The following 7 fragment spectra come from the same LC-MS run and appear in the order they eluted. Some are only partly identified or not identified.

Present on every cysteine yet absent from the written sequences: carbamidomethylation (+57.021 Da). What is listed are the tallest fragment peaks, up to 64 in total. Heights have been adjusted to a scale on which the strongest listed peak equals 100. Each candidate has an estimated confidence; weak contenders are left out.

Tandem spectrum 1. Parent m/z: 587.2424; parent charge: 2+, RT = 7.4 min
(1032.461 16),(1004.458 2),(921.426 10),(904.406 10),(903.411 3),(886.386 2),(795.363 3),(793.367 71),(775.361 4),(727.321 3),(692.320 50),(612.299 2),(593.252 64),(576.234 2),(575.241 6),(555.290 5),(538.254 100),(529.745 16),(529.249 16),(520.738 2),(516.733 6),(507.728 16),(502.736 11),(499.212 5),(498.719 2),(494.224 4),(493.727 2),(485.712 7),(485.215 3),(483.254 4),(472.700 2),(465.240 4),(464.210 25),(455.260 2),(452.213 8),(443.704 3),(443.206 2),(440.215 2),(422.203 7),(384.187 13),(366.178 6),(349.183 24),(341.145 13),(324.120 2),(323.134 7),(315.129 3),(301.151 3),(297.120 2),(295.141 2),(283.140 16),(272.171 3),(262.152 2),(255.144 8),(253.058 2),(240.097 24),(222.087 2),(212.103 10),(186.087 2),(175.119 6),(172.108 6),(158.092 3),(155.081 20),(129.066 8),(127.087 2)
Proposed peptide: AT[Phospho]QTVEDSSR, probability 0.99
Mods: phosphorylation on T2
Precursor error: -0.7 ppm
Matched intensity: 66%
Cleavages seen: 8 of 9
Matched peaks:
(1032.461 16) unknown,(1004.458 2) y9-H3PO4,(921.426 10) y8,(904.406 10) y8-NH3,(903.411 3) y8-H2O,(886.386 2) unknown,(795.363 3) unknown,(793.367 71) y7,(775.361 4) y7-H2O,(727.321 3) b7-H3PO4,(692.320 50) y6,(612.299 2) b6-H3PO4,(593.252 64) y5,(576.234 2) unknown,(575.241 6) y5-H2O,(555.290 5) unknown,(538.254 100) precursor-H3PO4++,(529.745 16) unknown,(529.249 16) unknown,(520.738 2) unknown,(516.733 6) unknown,(507.728 16) unknown,(502.736 11) y9-H3PO4++,(499.212 5) unknown,(498.719 2) unknown,(494.224 4) unknown,(493.727 2) unknown,(485.712 7) unknown,(485.215 3) unknown,(483.254 4) b5-H3PO4,(472.700 2) unknown,(465.240 4) unknown,(464.210 25) y4,(455.260 2) unknown,(452.213 8) y8-H2O++,(443.704 3) unknown,(443.206 2) unknown,(440.215 2) unknown,(422.203 7) unknown,(384.187 13) b4-H3PO4,(366.178 6) unknown,(349.183 24) y3,(341.145 13) unknown,(324.120 2) unknown,(323.134 7) unknown,(315.129 3) unknown,(301.151 3) unknown,(297.120 2) unknown,(295.141 2) unknown,(283.140 16) b3-H3PO4,(272.171 3) unknown,(262.152 2) y2,(255.144 8) unknown,(253.058 2) b2,(240.097 24) unknown,(222.087 2) unknown,(212.103 10) unknown,(186.087 2) unknown,(175.119 6) y1,(172.108 6) unknown,(158.092 3) y1-NH3,(155.081 20) b2-H3PO4,(129.066 8) unknown,(127.087 2) unknown

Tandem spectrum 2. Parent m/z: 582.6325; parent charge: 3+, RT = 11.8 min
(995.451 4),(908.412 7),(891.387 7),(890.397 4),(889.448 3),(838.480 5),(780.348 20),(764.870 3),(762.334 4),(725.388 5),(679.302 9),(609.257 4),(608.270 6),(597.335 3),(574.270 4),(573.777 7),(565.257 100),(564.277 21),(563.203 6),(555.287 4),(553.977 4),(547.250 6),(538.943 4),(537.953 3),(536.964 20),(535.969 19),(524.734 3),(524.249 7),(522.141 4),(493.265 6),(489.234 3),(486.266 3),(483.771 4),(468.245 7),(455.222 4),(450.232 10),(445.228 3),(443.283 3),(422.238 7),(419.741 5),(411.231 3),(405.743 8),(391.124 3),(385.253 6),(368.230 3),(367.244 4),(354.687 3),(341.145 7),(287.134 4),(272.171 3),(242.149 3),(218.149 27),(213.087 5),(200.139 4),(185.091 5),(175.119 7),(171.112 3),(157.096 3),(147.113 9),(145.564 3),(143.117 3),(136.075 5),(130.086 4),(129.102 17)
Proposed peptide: KKQPDQLQTADGW[Dioxidation]AK, probability 0.85
Mods: dioxidation on W13
Precursor error: +0.7 ppm
Matched intensity: 34%
Cleavages seen: 10 of 14
Matched peaks:
(995.451 4) unknown,(908.412 7) y8,(891.387 7) y8-NH3,(890.397 4) y8-H2O,(889.448 3) unknown,(838.480 5) b7,(780.348 20) y7,(764.870 3) b13++,(762.334 4) y7-H2O,(725.388 5) b6,(679.302 9) y6,(609.257 4) unknown,(608.270 6) y5,(597.335 3) b5,(574.270 4) unknown,(573.777 7) unknown,(565.257 100) unknown,(564.277 21) unknown,(563.203 6) unknown,(555.287 4) unknown,(553.977 4) unknown,(547.250 6) unknown,(538.943 4) unknown,(537.953 3) unknown,(536.964 20) unknown,(535.969 19) unknown,(524.734 3) unknown,(524.249 7) unknown,(522.141 4) unknown,(493.265 6) unknown,(489.234 3) unknown,(486.266 3) unknown,(483.771 4) b8++,(468.245 7) unknown,(455.222 4) unknown,(450.232 10) unknown,(445.228 3) unknown,(443.283 3) unknown,(422.238 7) unknown,(419.741 5) b7++,(411.231 3) b7-NH3++,(405.743 8) unknown,(391.124 3) internal DGW[Dioxidation],(385.253 6) b3,(368.230 3) b3-NH3,(367.244 4) b3-H2O,(354.687 3) b6-NH3++,(341.145 7) internal QPD,(287.134 4) unknown,(272.171 3) unknown,(242.149 3) unknown,(218.149 27) y2,(213.087 5) unknown,(200.139 4) y2-H2O,(185.091 5) unknown,(175.119 7) unknown,(171.112 3) unknown,(157.096 3) unknown,(147.113 9) y1,(145.564 3) unknown,(143.117 3) unknown,(136.075 5) unknown,(130.086 4) y1-NH3,(129.102 17) b2++

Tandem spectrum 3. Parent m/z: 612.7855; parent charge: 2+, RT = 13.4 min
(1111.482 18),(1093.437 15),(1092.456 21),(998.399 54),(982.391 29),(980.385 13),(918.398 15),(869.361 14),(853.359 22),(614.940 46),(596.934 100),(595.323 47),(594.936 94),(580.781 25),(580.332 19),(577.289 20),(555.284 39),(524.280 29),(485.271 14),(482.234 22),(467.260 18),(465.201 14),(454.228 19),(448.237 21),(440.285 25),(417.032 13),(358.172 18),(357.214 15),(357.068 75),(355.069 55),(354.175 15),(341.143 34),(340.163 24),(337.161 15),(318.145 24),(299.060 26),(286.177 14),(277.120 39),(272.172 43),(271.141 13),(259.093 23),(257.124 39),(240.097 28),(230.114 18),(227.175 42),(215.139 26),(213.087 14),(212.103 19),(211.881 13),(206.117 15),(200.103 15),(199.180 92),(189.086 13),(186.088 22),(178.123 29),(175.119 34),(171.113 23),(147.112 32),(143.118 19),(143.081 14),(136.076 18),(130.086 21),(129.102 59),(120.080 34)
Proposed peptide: ILEEM[Dioxidation]ETAEK, probability 0.90
Mods: dioxidation on M5
Precursor error: -2.2 ppm
Matched intensity: 21%
Cleavages seen: 6 of 9
Matched peaks:
(1111.482 18) y9,(1093.437 15) unknown,(1092.456 21) unknown,(998.399 54) y8,(982.391 29) unknown,(980.385 13) y8-H2O,(918.398 15) unknown,(869.361 14) y7,(853.359 22) unknown,(614.940 46) unknown,(596.934 100) unknown,(595.323 47) unknown,(594.936 94) unknown,(580.781 25) unknown,(580.332 19) unknown,(577.289 20) y5,(555.284 39) unknown,(524.280 29) unknown,(485.271 14) unknown,(482.234 22) unknown,(467.260 18) unknown,(465.201 14) unknown,(454.228 19) unknown,(448.237 21) y4,(440.285 25) unknown,(417.032 13) unknown,(358.172 18) unknown,(357.214 15) unknown,(357.068 75) unknown,(355.069 55) unknown,(354.175 15) unknown,(341.143 34) unknown,(340.163 24) unknown,(337.161 15) unknown,(318.145 24) unknown,(299.060 26) unknown,(286.177 14) unknown,(277.120 39) unknown,(272.172 43) unknown,(271.141 13) unknown,(259.093 23) unknown,(257.124 39) unknown,(240.097 28) unknown,(230.114 18) unknown,(227.175 42) b2,(215.139 26) unknown,(213.087 14) unknown,(212.103 19) unknown,(211.881 13) unknown,(206.117 15) unknown,(200.103 15) unknown,(199.180 92) a2,(189.086 13) unknown,(186.088 22) unknown,(178.123 29) unknown,(175.119 34) unknown,(171.113 23) unknown,(147.112 32) y1,(143.118 19) unknown,(143.081 14) unknown,(136.076 18) unknown,(130.086 21) y1-NH3,(129.102 59) y1-H2O,(120.080 34) unknown

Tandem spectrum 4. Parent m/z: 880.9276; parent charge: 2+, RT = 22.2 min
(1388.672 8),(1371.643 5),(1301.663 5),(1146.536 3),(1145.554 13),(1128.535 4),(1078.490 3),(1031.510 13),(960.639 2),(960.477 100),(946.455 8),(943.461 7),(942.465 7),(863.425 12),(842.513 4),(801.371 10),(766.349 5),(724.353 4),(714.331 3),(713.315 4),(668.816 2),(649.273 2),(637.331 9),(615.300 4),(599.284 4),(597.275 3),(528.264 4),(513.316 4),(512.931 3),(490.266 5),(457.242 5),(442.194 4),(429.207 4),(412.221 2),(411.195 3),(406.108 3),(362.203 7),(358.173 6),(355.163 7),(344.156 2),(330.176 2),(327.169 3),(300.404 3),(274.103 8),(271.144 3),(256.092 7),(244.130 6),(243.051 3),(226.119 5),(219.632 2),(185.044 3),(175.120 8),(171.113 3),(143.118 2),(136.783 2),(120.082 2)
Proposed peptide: ADSVSK[Formyl]NAPPEFQNTK, probability 0.90
Mods: formylation on K6
Precursor error: +1.7 ppm
Matched intensity: 72%
Cleavages seen: 9 of 15
Matched peaks:
(1388.672 8) y12,(1371.643 5) y12-NH3,(1301.663 5) unknown,(1146.536 3) unknown,(1145.554 13) y10,(1128.535 4) y10-NH3,(1078.490 3) unknown,(1031.510 13) y9,(960.639 2) unknown,(960.477 100) y8,(946.455 8) unknown,(943.461 7) y8-NH3,(942.465 7) y8-H2O,(863.425 12) y7,(842.513 4) unknown,(801.371 10) b8,(766.349 5) unknown,(724.353 4) unknown,(714.331 3) unknown,(713.315 4) b7-NH3,(668.816 2) unknown,(649.273 2) unknown,(637.331 9) y5,(615.300 4) unknown,(599.284 4) internal PPEFQ,(597.275 3) unknown,(528.264 4) unknown,(513.316 4) unknown,(512.931 3) unknown,(490.266 5) y4,(457.242 5) internal VSK[Formyl]N,(442.194 4) b5-H2O,(429.207 4) internal SK[Formyl]NA,(412.221 2) unknown,(411.195 3) unknown,(406.108 3) unknown,(362.203 7) y3,(358.173 6) internal SK[Formyl]N,(355.163 7) b4-H2O,(344.156 2) internal QNT,(330.176 2) unknown,(327.169 3) unknown,(300.404 3) unknown,(274.103 8) b3,(271.144 3) unknown,(256.092 7) b3-H2O,(244.130 6) internal SK[Formyl],(243.051 3) unknown,(226.119 5) internal SK[Formyl]-H2O,(219.632 2) unknown,(185.044 3) unknown,(175.120 8) unknown,(171.113 3) unknown,(143.118 2) unknown,(136.783 2) unknown,(120.082 2) imm F

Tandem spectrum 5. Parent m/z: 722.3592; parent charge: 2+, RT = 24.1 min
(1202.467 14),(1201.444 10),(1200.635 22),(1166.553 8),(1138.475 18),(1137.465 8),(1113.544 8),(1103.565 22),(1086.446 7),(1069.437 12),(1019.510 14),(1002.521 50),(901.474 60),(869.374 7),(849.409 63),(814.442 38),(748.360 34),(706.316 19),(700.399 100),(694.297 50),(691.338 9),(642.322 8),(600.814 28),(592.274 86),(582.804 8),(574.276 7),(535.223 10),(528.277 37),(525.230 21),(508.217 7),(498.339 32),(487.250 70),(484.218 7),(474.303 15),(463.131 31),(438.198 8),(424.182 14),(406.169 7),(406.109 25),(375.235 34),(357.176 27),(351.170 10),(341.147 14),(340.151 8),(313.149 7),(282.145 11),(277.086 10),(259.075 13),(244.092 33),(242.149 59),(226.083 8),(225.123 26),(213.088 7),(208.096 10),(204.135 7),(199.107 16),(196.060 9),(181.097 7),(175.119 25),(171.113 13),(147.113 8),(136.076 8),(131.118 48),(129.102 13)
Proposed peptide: [Formyl]-TNPTTSNPEVSIR, probability 0.75 or T[Formyl]NPTTSNPEVSIR, probability 0.15
The peaks do not settle the modification site.
Matched peaks for the leading candidate:
(1202.467 14) unknown,(1201.444 10) unknown,(1200.635 22) unknown,(1166.553 8) unknown,(1138.475 18) unknown,(1137.465 8) unknown,(1113.544 8) unknown,(1103.565 22) y10,(1086.446 7) unknown,(1069.437 12) unknown,(1019.510 14) unknown,(1002.521 50) y9,(901.474 60) y8,(869.374 7) unknown,(849.409 63) unknown,(814.442 38) y7,(748.360 34) unknown,(706.316 19) unknown,(700.399 100) y6,(694.297 50) unknown,(691.338 9) unknown,(642.322 8) unknown,(600.814 28) y11++,(592.274 86) unknown,(582.804 8) unknown,(574.276 7) unknown,(535.223 10) unknown,(528.277 37) unknown,(525.230 21) b5-H2O,(508.217 7) unknown,(498.339 32) unknown,(487.250 70) unknown,(484.218 7) unknown,(474.303 15) y4,(463.131 31) unknown,(438.198 8) unknown,(424.182 14) b4-H2O,(406.169 7) unknown,(406.109 25) unknown,(375.235 34) y3,(357.176 27) unknown,(351.170 10) unknown,(341.147 14) b3,(340.151 8) unknown,(313.149 7) a3,(282.145 11) unknown,(277.086 10) unknown,(259.075 13) unknown,(244.092 33) b2,(242.149 59) unknown,(226.083 8) b2-H2O,(225.123 26) unknown,(213.088 7) unknown,(208.096 10) unknown,(204.135 7) unknown,(199.107 16) unknown,(196.060 9) unknown,(181.097 7) unknown,(175.119 25) y1,(171.113 13) unknown,(147.113 8) unknown,(136.076 8) unknown,(131.118 48) unknown,(129.102 13) unknown

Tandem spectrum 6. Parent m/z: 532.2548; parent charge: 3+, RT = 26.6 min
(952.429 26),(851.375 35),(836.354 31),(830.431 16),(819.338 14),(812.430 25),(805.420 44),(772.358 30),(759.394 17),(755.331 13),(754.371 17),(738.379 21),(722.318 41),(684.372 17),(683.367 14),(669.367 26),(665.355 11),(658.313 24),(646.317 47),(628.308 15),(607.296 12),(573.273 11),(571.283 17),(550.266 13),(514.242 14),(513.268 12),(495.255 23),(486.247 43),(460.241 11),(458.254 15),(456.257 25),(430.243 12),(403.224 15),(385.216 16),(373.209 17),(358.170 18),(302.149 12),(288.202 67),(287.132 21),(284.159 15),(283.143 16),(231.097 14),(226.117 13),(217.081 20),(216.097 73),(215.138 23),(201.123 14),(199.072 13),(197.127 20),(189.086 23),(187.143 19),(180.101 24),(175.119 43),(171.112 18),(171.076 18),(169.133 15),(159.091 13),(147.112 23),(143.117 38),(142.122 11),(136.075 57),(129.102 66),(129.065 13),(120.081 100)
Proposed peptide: TDKPFGINGS[Formyl]M[Oxidation]DLR, probability 0.90
Mods: formylation on S10 and oxidation on M11
Precursor error: -2.0 ppm
Matched intensity: 38%
Cleavages seen: 8 of 13
Matched peaks:
(952.429 26) unknown,(851.375 35) unknown,(836.354 31) y7,(830.431 16) unknown,(819.338 14) y7-NH3,(812.430 25) unknown,(805.420 44) unknown,(772.358 30) y7-CH4SO,(759.394 17) b7,(755.331 13) unknown,(754.371 17) unknown,(738.379 21) unknown,(722.318 41) y6,(684.372 17) unknown,(683.367 14) unknown,(669.367 26) unknown,(665.355 11) unknown,(658.313 24) y6-CH4SO,(646.317 47) b6,(628.308 15) b6-H2O,(607.296 12) unknown,(573.273 11) unknown,(571.283 17) b5-H2O,(550.266 13) y4,(514.242 14) b10-H2O++,(513.268 12) unknown,(495.255 23) unknown,(486.247 43) unknown,(460.241 11) unknown,(458.254 15) unknown,(456.257 25) unknown,(430.243 12) internal KPFG,(403.224 15) y3,(385.216 16) y3-H2O,(373.209 17) unknown,(358.170 18) unknown,(302.149 12) internal PFG,(288.202 67) y2,(287.132 21) unknown,(284.159 15) unknown,(283.143 16) unknown,(231.097 14) unknown,(226.117 13) unknown,(217.081 20) b2,(216.097 73) unknown,(215.138 23) unknown,(201.123 14) unknown,(199.072 13) b2-H2O,(197.127 20) unknown,(189.086 23) a2,(187.143 19) unknown,(180.101 24) unknown,(175.119 43) y1,(171.112 18) unknown,(171.076 18) unknown,(169.133 15) unknown,(159.091 13) unknown,(147.112 23) unknown,(143.117 38) unknown,(142.122 11) unknown,(136.075 57) unknown,(129.102 66) unknown,(129.065 13) unknown,(120.081 100) imm F

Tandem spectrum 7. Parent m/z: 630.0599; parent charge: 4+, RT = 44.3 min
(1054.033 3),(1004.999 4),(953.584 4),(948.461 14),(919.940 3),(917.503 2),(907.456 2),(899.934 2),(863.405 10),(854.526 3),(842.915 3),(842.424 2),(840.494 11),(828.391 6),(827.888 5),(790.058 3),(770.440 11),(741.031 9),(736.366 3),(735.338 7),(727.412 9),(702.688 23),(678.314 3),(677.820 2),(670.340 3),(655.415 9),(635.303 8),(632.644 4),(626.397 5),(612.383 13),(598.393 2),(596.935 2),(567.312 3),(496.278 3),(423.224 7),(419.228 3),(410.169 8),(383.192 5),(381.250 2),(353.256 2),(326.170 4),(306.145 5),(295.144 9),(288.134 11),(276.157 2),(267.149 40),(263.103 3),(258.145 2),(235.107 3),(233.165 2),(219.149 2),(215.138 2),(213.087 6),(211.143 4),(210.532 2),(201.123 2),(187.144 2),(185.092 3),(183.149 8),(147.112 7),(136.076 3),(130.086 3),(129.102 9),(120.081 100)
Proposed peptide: FFDPLGLAGKN[Deamidated]RDGVYEPDFEK isolated at M+2, probability 0.80
Matched peaks:
(1054.033 3) unknown,(1004.999 4) y18++,(953.584 4) unknown,(948.461 14) y17++,(919.940 3) y16++,(917.503 2) unknown,(907.456 2) unknown,(899.934 2) unknown,(863.405 10) y15++,(854.526 3) unknown,(842.915 3) unknown,(842.424 2) unknown,(840.494 11) unknown,(828.391 6) y14++ isotope,(827.888 5) y14++,(790.058 3) y21+++,(770.440 11) unknown,(741.031 9) y20+++,(736.366 3) b14-H2O++,(735.338 7) y12++,(727.412 9) unknown,(702.688 23) y19+++,(678.314 3) unknown,(677.820 2) y11++,(670.340 3) y18+++,(655.415 9) unknown,(635.303 8) y5,(632.644 4) y17+++,(626.397 5) unknown,(612.383 13) unknown,(598.393 2) unknown,(596.935 2) unknown,(567.312 3) unknown,(496.278 3) unknown,(423.224 7) y3,(419.228 3) unknown,(410.169 8) b3,(383.192 5) internal DPLG,(381.250 2) internal PLGL,(353.256 2) unknown,(326.170 4) internal DPL,(306.145 5) unknown,(295.144 9) b2,(288.134 11) unknown,(276.157 2) y2,(267.149 40) a2,(263.103 3) internal FD,(258.145 2) y2-H2O,(235.107 3) internal FD-CO,(233.165 2) unknown,(219.149 2) unknown,(215.138 2) unknown,(213.087 6) internal DP,(211.143 4) internal PL,(210.532 2) unknown,(201.123 2) unknown,(187.144 2) unknown,(185.092 3) internal DP-CO,(183.149 8) internal PL-CO,(147.112 7) y1,(136.076 3) imm Y,(130.086 3) y1-NH3,(129.102 9) y1-H2O,(120.081 100) imm F

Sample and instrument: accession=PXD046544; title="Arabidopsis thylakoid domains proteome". Material from Arabidopsis thaliana was analysed. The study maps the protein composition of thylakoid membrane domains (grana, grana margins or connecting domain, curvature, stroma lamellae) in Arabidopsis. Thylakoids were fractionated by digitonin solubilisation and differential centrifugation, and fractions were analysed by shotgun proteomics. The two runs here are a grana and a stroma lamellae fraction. Recorded for this sample: strain: Col-0; genotype: wild type; material: thylakoid grana fraction. Digest: trypsin. Spectra were recorded on Q Exactive using HCD fragmentation.